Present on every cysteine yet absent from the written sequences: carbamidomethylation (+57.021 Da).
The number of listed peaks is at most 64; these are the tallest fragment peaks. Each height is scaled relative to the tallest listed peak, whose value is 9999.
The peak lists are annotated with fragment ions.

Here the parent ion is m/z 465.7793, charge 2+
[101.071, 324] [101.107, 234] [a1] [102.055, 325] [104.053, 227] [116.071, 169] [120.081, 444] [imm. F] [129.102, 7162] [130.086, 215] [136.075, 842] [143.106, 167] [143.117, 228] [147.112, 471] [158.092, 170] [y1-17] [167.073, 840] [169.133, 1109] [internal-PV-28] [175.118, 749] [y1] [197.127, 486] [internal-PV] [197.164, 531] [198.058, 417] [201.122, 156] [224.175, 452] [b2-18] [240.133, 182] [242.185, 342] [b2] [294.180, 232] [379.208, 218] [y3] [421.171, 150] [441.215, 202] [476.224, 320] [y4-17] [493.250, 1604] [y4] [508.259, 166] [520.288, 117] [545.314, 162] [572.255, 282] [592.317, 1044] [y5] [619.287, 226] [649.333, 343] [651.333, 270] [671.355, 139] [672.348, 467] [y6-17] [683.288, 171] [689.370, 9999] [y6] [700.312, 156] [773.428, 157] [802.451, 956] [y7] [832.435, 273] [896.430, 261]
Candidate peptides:
* KLPVNGFR (confident, 99%)
Mods: none | Elemental formula: C43H71N13O10 | Precursor mass error: -0.7 ppm | Explained intensity: 54% | Bond coverage: 6 of 7 | Source protein: DNA topoisomerase 2-beta (TOP2B, Q02880) | Position in protein: 282-289 | Taxon: Homo sapiens | Measured neutral mass: 929.544 Da | Order taken from the database: G6-F7

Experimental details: Biological source: Homo sapiens. Recorded for this sample: strain: peripheral blood mononuclear cells; material: whole cell lysate; extract: affinity pull-down on immobilised UNC0965 (biotinylated UNC0638). Proteins were proteolysed with trypsin. Which instrument? Q Exactive. Peaks come from MaxQuant's processed lists, in which most multiply charged fragments are given as 1+.